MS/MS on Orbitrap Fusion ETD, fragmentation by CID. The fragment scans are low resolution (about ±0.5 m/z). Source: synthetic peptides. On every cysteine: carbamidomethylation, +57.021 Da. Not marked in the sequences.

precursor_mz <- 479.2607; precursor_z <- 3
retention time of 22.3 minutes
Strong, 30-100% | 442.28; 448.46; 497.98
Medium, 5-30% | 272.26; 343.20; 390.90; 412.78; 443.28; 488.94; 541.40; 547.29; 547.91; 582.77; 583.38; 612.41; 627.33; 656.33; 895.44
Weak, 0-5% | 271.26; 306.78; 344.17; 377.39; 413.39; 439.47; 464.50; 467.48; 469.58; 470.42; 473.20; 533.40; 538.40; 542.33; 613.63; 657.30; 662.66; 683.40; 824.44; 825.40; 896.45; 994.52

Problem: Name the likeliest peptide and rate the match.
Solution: GRPEESPAAVVAPR
Reliability: 0.99

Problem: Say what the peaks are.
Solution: 271.26 -> y5++, 272.26 -> y2, 306.78 -> y6++, 343.20 -> y3, 377.39 -> b7++, 390.90 -> y8++, 412.78 -> b8++, 442.28 -> y4, 443.28 -> y4 isotope, 448.46 -> b9++, 488.94 -> b10-H2O++, 497.98 -> b10++, 541.40 -> y5, 542.33 -> y5 isotope, 547.29 -> b11++, 582.77 -> b12++, 612.41 -> y6, 656.33 -> b6, 657.30 -> b6 isotope, 824.44 -> b8, 825.40 -> b8 isotope, 895.44 -> b9, 896.45 -> b9 isotope, 994.52 -> b10